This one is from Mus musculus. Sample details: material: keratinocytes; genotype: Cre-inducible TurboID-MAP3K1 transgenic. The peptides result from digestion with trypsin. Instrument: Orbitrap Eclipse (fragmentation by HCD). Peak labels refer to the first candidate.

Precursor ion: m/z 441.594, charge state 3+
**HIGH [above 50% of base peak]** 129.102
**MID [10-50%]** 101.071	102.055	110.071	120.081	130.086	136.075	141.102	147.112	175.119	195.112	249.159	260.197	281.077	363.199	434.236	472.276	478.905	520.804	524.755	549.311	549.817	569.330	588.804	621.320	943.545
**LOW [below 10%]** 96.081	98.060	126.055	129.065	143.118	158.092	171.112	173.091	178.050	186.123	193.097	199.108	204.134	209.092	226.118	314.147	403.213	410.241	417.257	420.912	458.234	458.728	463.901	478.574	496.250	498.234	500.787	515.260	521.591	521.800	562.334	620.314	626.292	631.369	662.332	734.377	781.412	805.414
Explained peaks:
147.112: y1
260.197: y2
631.369: y5
943.545: y8
472.276: y8^2
520.804: y9^2
569.330: y10^2
186.123: b1
129.102: y1-H2O
130.086: y1-NH3
363.199: b3-NH3
410.241: int PPSK
102.055: Imm-E
Candidate: (cam)-KPPPSKEELLK
Confidence: 50%
Other candidates: K(cam)PPPSKEELLK (40%)
Protein match: Eukaryotic translation initiation factor 4 gamma 2 (Eif4g2, Q62448); Taxon: Mus musculus; Measured neutral mass: 1321.760 Da